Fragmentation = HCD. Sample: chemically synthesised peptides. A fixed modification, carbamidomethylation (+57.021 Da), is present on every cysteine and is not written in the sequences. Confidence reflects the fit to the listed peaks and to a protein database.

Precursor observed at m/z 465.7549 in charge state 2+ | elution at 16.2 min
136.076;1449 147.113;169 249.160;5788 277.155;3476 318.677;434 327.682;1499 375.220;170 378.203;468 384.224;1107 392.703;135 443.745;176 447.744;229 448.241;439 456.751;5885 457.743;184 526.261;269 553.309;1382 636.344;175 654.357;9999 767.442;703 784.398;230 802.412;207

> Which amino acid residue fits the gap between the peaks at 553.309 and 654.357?
The residue mass of threonine (T) is 101.048, which matches the gap of 101.048.

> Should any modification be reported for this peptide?
None.

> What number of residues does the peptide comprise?
7 residues in total.

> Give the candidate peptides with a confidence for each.
YLTSYRK (95%)

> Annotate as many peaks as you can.
imm(Y) 136.076, y1 147.113, a2 249.160, b2 277.155, y5-18^2 318.677, y5^2 327.682, y6-18^2 375.220, b3 378.203, y6^2 384.224, b6^2 392.703, parent-18^2 456.751, y4 553.309, y5-18 636.344, y5 654.357, y6 767.442, b6 784.398

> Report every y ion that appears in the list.
y1, y4, y5 and y6.

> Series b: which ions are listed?
b2, b3 and b6.

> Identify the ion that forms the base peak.
The ion y5 gives the peak at m/z 654.357; it corresponds to the last 5 residues (TSYRK), charge 1+.

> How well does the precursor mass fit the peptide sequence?
Expected m/z 465.7558; deviation -2.0 ppm.